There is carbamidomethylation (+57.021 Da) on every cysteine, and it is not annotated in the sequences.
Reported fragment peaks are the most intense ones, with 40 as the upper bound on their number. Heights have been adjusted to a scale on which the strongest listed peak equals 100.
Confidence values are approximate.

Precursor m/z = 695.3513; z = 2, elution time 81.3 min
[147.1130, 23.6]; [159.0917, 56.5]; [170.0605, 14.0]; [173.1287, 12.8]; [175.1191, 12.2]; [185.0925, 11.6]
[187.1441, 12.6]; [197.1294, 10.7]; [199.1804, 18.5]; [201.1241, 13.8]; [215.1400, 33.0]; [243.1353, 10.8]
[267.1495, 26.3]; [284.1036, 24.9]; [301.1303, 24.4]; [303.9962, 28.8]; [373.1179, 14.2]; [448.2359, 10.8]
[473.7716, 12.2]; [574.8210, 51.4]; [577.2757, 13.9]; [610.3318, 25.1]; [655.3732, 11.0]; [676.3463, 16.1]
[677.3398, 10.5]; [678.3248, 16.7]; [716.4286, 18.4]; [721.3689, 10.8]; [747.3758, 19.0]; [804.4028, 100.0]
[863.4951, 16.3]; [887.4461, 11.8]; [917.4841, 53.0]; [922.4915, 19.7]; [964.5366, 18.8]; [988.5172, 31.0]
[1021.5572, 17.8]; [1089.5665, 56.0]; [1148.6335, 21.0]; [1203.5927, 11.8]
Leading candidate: WNTALGAVESWR
Reliability: very strong, 99%
Lower-ranked matches: none found
Formula: C63H92N18O18; Backbone bonds with an ion: 10 of 11; Neutral mass: 1388.688 Da
Marked peaks: immonium W (159.0917); y1 (175.1191); b2-NH3 (284.1036); b2 (301.1303); y3 (448.2359); y4 (577.2757); y5 (676.3463); y6 (747.3758); y7 (804.4028); y8 (917.4841); y9 (988.5172); y10 (1089.5665); y11 (1203.5927)

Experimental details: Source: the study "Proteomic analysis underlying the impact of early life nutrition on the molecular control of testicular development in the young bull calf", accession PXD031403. This sample is of Bos taurus origin. Sample details: material: testes parenchyma. Enzyme used for proteolysis: trypsin. The instrument was Q Exactive, and the fragmentation method was HCD.